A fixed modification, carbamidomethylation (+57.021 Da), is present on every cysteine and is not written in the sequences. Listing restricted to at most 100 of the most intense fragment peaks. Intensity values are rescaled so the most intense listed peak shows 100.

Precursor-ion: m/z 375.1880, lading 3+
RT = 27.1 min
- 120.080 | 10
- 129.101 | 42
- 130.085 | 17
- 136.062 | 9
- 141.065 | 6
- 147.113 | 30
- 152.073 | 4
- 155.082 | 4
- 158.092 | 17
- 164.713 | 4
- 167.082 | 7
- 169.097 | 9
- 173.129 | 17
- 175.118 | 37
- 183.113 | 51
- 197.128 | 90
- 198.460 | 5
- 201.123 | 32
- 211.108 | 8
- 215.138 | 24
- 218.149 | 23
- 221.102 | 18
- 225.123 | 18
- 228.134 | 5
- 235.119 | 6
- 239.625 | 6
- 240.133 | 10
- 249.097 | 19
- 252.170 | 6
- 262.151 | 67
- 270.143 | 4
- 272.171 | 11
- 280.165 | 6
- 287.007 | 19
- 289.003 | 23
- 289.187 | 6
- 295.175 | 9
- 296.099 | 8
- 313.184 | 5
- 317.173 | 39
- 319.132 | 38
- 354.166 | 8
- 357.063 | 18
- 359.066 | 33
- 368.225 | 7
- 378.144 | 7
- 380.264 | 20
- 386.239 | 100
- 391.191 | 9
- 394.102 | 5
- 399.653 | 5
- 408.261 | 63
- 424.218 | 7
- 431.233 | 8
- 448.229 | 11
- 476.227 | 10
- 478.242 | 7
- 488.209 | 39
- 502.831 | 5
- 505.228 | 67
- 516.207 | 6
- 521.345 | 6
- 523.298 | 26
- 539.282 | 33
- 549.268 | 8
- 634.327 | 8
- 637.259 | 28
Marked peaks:
ion	m/z
y1-NH3	158.092
y1	175.118
y2	262.151
b3-H3PO4	295.175
b2	296.099
y3	391.191
b4-H3PO4	408.261
y4-NH3	488.209
y4	505.228
b5-H3PO4	521.345
Peptide: KS[+79.9663]PIINESR
Posterior probability: 0.99
Calculated mass: 1122.5434 Da
Bond coverage: 5 of 8
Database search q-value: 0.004
Source protein: Serine/threonine-protein kinase PRP4 homolog (PRP4K, Q13523)
Residues: 276-284
Observed mass: 1122.542 Da

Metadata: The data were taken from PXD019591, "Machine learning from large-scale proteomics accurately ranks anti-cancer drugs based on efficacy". The sample analysed here came from Homo sapiens. Recorded for this sample: material: cancer cell line. Protease for the digest: trypsin. Spectra were acquired on Q Exactive Plus.